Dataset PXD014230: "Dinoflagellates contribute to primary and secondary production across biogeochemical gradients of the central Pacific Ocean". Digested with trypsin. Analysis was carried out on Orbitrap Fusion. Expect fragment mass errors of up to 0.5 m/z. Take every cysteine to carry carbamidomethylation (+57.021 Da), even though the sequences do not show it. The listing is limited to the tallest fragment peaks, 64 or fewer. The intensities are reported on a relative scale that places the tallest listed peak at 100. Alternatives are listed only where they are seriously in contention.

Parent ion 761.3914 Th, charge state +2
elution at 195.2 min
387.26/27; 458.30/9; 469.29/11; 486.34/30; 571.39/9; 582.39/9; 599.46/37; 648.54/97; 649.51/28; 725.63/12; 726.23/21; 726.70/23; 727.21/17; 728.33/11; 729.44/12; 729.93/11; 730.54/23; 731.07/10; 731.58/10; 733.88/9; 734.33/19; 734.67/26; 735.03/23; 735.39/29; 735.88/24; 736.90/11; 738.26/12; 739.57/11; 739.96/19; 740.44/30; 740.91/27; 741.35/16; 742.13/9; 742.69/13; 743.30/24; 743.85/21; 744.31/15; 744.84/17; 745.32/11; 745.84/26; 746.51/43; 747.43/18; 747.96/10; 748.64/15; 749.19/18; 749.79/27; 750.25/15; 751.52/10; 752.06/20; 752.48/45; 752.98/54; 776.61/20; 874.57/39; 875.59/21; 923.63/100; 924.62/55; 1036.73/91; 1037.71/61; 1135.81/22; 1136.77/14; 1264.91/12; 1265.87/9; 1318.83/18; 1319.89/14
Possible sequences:
- CPEVLFQPSFIGK [99%]
Molecular formula: C71H108N16O19S; Monoisotopic mass: 1520.7697 Da; Precursor mass error: -1.0 ppm; Share of listed intensity explained: 53%; Backbone bonds with an ion: 7 of 12; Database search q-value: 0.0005; Observed mass: 1520.768 Da; Order taken from the database: C1-P2, P8-I11, G12-K13
Peaks accounted for:
  648.54 y6
  776.61 y7
  923.63 y8
  1036.73 y9
  1135.81 y10
  1264.91 y11
  387.26 b3
  486.34 b4
  599.46 b5
  746.51 b6
  874.57 b7
  1318.83 b11
  458.30 a4
  571.39 a5
  752.48 parent-H2O++
  649.51 y6 13C
  747.43 b6 13C
  875.59 b7 13C
  924.62 y8 13C
  1037.71 y9 13C
  1136.77 y10 13C
  1265.87 y11 13C
  1319.89 b11 13C